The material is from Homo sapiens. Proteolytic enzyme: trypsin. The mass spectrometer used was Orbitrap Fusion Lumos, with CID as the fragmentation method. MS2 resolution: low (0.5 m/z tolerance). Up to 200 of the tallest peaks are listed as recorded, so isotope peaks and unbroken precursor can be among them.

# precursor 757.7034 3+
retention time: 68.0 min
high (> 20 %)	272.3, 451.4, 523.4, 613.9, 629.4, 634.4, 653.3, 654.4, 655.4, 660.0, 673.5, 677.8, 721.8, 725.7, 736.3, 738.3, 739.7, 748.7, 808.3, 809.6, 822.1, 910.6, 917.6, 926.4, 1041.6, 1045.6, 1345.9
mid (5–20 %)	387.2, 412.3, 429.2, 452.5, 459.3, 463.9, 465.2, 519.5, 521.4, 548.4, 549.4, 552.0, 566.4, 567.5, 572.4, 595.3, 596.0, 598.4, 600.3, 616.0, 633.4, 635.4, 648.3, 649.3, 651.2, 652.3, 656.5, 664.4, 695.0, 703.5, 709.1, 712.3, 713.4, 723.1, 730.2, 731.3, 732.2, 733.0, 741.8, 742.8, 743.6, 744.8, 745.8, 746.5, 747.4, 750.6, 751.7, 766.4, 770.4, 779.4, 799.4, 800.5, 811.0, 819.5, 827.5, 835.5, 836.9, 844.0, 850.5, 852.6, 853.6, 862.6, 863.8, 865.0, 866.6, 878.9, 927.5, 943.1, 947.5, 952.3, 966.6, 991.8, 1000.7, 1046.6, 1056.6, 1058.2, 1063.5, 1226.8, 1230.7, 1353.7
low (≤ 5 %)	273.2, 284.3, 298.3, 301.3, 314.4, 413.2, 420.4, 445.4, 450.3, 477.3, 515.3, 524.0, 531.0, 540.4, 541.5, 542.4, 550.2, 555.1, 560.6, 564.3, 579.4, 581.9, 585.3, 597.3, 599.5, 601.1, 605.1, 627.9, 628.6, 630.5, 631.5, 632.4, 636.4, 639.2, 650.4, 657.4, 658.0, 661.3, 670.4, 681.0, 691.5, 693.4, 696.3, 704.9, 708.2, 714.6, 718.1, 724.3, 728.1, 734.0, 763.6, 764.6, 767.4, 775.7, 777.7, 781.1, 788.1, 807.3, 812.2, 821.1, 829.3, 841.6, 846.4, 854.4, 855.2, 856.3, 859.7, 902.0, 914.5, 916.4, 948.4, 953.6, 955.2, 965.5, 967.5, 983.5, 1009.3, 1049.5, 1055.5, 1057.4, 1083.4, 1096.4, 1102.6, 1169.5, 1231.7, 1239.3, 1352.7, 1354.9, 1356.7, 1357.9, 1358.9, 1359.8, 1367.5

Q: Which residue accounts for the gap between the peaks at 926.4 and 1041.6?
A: The distance between the peaks is 115.2, which fits the residue mass of aspartate (D), 115.0.

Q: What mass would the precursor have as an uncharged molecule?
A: 2270.088 Da, calculated as (m/z − 1.00728) × 3.

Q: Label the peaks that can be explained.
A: y2 +PR at 272.3 | y3 +D at 387.2 | y5 +GQ at 572.4 | y6 +G at 629.4 | y9 +PAE at 926.4 | y9++ at 463.9 | y10 +D at 1041.6 | y10++ at 521.4 | y12++ +GQ at 613.9 | y13++ +Q at 677.8 | y15++ +PW at 819.5 | b2 +[TMTpro]-TL at 519.5 | b3 +D at 634.4 | b5 +PW at 917.6 | b6 +Q at 1045.6 | b7 +G at 1102.6 | b8 +Q at 1230.7 | b9 +D at 1345.9 | b9++ at 673.5 | b10++ +P at 721.8 | b12++ +AE at 822.1 | b15++ +GGQ at 943.1 | b16++ +D at 1000.7 | b11-H2O++ at 748.7 | y6 M+1 at 630.5 | b3 M+1 at 635.4 | y9 M+1 at 927.5 | b6 M+1 at 1046.6 | b8 M+1 at 1231.7

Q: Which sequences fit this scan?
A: [TMTpro]-TLDPWQGQDPAEGGQDPR (very high, 99%)